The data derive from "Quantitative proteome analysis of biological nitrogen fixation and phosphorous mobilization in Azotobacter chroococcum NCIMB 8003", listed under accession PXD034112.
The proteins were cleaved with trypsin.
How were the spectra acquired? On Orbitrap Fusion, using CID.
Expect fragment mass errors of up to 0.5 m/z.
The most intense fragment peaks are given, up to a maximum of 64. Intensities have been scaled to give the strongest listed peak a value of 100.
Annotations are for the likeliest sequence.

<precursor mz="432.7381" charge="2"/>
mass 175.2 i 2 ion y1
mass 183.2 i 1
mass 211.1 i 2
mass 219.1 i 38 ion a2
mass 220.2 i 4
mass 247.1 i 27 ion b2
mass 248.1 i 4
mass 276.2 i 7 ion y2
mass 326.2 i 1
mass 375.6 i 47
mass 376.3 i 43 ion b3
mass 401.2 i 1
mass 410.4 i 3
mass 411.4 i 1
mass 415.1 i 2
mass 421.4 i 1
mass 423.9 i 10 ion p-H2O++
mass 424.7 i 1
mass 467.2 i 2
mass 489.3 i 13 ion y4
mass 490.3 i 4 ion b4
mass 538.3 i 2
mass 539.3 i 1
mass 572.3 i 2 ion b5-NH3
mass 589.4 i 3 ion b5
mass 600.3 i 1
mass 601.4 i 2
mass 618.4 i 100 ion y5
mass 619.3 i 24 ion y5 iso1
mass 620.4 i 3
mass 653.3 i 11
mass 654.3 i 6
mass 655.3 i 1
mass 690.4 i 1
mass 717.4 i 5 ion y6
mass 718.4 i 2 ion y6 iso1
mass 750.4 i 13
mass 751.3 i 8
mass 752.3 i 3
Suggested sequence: FVENVTR (0.99)
Precursor error: +13.3 ppm
Bond coverage: 6 of 6
Residues the ladder does not order: none